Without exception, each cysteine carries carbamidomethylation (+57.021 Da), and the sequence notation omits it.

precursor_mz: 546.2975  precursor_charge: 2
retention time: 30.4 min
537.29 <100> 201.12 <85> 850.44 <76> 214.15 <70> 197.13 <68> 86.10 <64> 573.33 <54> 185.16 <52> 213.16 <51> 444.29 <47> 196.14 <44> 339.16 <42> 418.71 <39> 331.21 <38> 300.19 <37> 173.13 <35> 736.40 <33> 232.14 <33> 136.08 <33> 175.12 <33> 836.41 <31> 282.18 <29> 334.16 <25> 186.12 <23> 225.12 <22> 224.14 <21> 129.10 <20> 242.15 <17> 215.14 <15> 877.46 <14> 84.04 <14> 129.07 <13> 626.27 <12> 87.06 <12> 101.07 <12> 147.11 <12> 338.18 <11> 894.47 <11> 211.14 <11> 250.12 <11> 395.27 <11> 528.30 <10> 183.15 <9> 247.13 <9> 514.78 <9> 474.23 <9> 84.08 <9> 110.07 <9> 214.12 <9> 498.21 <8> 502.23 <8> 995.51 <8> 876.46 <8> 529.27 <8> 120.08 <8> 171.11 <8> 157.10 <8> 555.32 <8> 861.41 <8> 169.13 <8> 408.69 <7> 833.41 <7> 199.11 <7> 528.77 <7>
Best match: QINYEIVGR
Conf.: 0.99
PTMs: none | Mass error: +3.1 ppm | Explained intensity: 56% | Source protein: UDP-glucose 4-epimerase (PSYICH_LOCUS11013, A0A9P0D273) | Residues: 330-338 | Observed mass: 1090.580 Da
Annotated peaks:
- 84.04: immonium E-H2O
- 86.10: immonium L/I
- 87.06: immonium N
- 101.07: a(1)
- 129.10: int VG-CO
- 136.08: immonium Y
- 157.10: int VG
- 175.12: y(1)
- 185.16: int IV-CO
- 213.16: int IV
- 214.15: a(2)
- 224.14: b(2)-H2O
- 225.12: b(2)-NH3
- 232.14: y(2)
- 242.15: b(2)
- 331.21: y(3)
- 338.18: b(3)-H2O
- 339.16: b(3)-NH3
- 444.29: y(4)
- 502.23: b(4)-NH3
- 537.29: p-H2O^2+
- 555.32: y(5)-H2O
- 573.33: y(5)
- 736.40: y(6)
- 833.41: y(7)-NH3
- 850.44: y(7)

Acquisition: Origin (species): Psylliodes chrysocephalus. The sample: material: whole body, adult females (pool of 4). Proteins were digested with trypsin. Mass spectrometer: Q Exactive. Fragmentation method: HCD.